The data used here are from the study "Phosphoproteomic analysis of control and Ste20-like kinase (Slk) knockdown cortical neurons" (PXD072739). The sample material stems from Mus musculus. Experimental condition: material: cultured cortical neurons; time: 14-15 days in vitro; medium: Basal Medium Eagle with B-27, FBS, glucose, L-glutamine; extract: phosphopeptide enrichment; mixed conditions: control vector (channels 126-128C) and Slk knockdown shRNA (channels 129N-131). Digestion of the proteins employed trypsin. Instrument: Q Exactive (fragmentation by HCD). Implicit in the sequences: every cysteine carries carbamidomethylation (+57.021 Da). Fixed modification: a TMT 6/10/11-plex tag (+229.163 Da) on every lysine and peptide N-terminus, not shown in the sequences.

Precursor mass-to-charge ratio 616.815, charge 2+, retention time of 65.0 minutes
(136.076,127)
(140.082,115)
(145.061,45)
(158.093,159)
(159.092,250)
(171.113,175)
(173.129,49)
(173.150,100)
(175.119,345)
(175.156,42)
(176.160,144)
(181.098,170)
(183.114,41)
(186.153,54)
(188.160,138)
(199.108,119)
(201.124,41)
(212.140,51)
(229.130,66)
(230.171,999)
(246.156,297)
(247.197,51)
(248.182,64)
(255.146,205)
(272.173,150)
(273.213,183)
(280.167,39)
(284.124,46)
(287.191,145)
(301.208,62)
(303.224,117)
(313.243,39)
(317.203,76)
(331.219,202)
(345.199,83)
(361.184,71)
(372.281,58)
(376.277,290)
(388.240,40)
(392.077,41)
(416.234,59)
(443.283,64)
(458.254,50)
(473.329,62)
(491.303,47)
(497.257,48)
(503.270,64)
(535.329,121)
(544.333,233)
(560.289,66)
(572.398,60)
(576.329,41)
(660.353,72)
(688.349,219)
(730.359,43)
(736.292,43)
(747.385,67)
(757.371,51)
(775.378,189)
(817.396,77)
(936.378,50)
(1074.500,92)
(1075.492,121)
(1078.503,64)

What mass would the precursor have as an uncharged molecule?
1231.615 Da, from (m/z − 1.00728) × 2.

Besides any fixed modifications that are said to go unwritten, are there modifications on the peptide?
No modifications to list.

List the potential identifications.
GESGQSWPR
Estimated confidence: secure

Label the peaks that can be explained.
230.171 whole tag
175.119 y1
159.092 W immonium
688.349 b5
255.146 y2-17
775.378 b6
158.093 y1-17
272.173 y2
287.191 b1
817.396 y7
660.353 a5
747.385 a6
560.289 b4
503.270 b3
416.234 b2
757.371 b6-18
458.254 y3
730.359 y6
388.240 a2

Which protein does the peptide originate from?
Prostaglandin E synthase 3 (Ptges3, Q9R0Q7), residues 80 to 88.

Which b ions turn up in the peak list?
b1, b2, b3, b4, b5 and b6.